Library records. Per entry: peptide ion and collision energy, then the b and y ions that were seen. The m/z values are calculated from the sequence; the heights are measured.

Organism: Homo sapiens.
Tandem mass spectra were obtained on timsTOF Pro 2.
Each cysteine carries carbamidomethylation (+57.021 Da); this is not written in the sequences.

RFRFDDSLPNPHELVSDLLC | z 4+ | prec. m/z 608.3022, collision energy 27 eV
292.133 82 y2+
519.262 98 b8++
624.810 93 b10++
706.344 25 y6+
741.865 100 b12++
1013.492 74 b17++
1070.035 65 b18++

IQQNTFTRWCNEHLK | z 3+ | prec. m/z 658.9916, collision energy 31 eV
242.150 13 b2+
260.197 4 y2+
370.208 4 b3+
397.256 4 y3+
484.251 10 b4+
495.262 4 b8++
526.298 4 y4+
571.780 5 y8++
585.299 4 b5+
588.301 3 b9++
622.304 8 y9++
640.341 7 y5+
668.317 5 b10++
695.838 22 y10++
732.367 5 b6+
746.362 8 y11++
789.860 2 b12++
800.372 8 y6+
803.383 35 y12++
858.389 2 b13++
867.412 100 y13++
914.931 9 b14++
931.442 40 y14++
986.451 3 y7+
989.516 2 b8+
1578.712 2 b12+

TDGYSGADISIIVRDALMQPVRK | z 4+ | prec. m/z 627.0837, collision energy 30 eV
217.082 33 b2+
379.721 80 y6++
437.167 57 b4+
499.335 78 y4+
524.199 40 b5+
627.394 61 y5+
656.880 100 y11++
713.422 31 y12++
758.434 88 y6+
767.284 38 b8+
769.964 56 y13++
813.480 76 y14++
870.022 40 y15++
871.518 16 y7+
927.535 69 y16++
963.054 57 y17++
967.400 43 b10+
991.564 59 y18++
1035.080 86 y19++

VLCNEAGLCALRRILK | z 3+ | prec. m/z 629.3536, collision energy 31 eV
213.160 25 b2+
373.190 18 b3+
487.233 18 b4+
515.321 34 y8++
571.863 24 y9++
600.374 28 y10++
616.276 12 b5+
635.892 42 y11++
687.313 19 b6+
700.414 26 y12++
757.435 77 y13++
837.451 100 y14++
893.993 47 y15++